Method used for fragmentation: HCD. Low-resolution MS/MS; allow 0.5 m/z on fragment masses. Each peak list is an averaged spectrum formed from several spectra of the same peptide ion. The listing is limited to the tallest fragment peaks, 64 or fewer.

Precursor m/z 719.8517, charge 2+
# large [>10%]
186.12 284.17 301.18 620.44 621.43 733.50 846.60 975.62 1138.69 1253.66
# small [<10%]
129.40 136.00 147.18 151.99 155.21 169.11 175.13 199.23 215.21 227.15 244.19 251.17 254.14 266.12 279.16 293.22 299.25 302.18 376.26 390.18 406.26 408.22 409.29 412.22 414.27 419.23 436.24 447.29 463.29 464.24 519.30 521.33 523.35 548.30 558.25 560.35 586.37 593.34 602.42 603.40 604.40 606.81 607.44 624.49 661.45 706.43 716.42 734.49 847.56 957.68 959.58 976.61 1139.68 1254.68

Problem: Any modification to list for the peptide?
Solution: Modifications to report: none.

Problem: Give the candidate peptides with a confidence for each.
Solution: GQDYELLPFGSGR, 99%

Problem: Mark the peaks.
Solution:
169.11  b2-NH3+
175.13  y1+
186.12  b2+
215.21  y2-NH3+
284.17  b3-NH3+
301.18  b3+
376.26  y4+
436.24  a4+
447.29  b4-NH3+
464.24  b4+
523.35  y5+
593.34  b5+
602.42  y6-H2O+
603.40  y6-NH3+
604.40  y6-NH3+ iso1
620.44  y6+
621.43  y6+ iso1
706.43  b6+
716.42  y7-NH3+
733.50  y7+
734.49  y7+ iso1
846.60  y8+
847.56  y8+ iso1
957.68  y9-H2O+
975.62  y9+
976.61  y9+ iso1
1138.69  y10+
1139.68  y10+ iso1
1253.66  y11+
1254.68  y11+ iso1

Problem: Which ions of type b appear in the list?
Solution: b2, b3, b4, b5 and b6.

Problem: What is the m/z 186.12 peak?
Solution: The ion b2+ accounts for m/z 186.12: the first 2 residues (GQ), charge 1+.